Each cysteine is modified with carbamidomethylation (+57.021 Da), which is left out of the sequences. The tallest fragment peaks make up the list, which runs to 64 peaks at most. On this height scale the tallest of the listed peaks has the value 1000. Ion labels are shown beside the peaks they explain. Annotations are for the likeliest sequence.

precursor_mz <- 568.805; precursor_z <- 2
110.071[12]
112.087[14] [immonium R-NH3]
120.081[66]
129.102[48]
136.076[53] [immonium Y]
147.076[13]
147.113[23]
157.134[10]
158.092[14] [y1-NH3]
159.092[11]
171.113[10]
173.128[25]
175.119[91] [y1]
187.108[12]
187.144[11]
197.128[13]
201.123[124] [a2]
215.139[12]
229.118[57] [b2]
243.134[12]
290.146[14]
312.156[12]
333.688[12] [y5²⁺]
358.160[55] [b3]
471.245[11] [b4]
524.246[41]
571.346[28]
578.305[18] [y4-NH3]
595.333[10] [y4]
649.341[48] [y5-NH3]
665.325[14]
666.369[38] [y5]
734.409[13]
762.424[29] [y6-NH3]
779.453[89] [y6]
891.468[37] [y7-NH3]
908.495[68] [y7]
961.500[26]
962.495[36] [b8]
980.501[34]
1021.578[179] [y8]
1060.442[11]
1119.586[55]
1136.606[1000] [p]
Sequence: DIEIATYRR
Reliability: 99%
Modifications: none
Molecular formula: C49H81N15O16
Theoretical neutral mass: 1135.5986 Da
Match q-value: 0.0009
Precursor neutral mass: 1135.595 Da
Specificity: one end was not made by the enzyme
Residues whose order the peaks leave open: T6-R8

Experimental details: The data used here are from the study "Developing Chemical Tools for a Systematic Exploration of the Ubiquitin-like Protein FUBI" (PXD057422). The analysed material came from Homo sapiens. Digestion: trypsin. Mass spectrometer: Orbitrap Exploris 480. The peak lists were processed by MaxQuant, which moves fragments of known charge to their 1+ m/z.